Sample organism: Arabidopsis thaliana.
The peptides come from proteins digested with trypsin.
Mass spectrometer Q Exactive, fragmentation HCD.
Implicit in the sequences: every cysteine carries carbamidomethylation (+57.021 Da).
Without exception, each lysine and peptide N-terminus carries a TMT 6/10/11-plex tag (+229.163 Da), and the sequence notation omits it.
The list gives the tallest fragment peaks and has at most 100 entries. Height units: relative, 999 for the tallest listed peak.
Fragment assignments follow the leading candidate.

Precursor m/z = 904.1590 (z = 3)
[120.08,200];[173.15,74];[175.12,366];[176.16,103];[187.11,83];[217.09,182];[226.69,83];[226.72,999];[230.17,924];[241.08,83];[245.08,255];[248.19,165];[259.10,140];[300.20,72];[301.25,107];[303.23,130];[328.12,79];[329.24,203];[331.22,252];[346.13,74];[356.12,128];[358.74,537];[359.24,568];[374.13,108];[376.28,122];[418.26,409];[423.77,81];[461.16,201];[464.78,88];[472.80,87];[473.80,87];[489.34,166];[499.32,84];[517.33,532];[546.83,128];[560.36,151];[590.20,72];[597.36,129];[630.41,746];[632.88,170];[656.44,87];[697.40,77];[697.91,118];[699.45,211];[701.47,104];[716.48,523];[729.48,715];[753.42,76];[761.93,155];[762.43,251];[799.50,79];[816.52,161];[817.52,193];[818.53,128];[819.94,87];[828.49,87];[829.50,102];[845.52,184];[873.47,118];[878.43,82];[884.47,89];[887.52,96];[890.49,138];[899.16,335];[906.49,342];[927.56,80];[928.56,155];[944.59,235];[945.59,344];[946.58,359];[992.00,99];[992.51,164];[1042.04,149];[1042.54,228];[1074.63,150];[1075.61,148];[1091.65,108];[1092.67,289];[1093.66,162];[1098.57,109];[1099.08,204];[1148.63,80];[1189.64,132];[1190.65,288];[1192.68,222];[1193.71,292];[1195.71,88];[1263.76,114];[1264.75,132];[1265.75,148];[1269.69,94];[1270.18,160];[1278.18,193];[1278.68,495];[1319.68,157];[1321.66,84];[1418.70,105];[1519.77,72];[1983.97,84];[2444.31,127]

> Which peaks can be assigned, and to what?
175.12	y1 +R
716.48	y4 +PSK
358.74	y4²⁺
845.52	y5 +E
944.59	y6 +V
472.80	y6²⁺
1091.65	y7 +F
1263.76	y9 +AT
331.22	b1 +T
418.26	b2 +S
517.33	b3 +V
630.41	b4 +L
729.48	b5 +V
816.52	b6 +S
1189.64	b9 +EED
699.45	y4-NH3
828.49	y5-NH3
1074.63	y7-NH3
499.32	b3-H2O
927.56	b7-H2O
303.23	a1
489.34	a3
300.20	internal SVL
328.12	internal SEE-H2O
346.13	internal SEE
356.12	internal EED-H2O
374.13	internal EED
461.16	internal SEED
120.08	imm F
230.17	cleaved tag
1264.75	y9 iso1
1265.75	y9 iso2

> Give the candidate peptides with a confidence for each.
TSVLVSEEDEEATFVEPSKR
Confidence in the match: 0.99

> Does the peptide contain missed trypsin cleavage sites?
The number of missed sites is 1: after K19.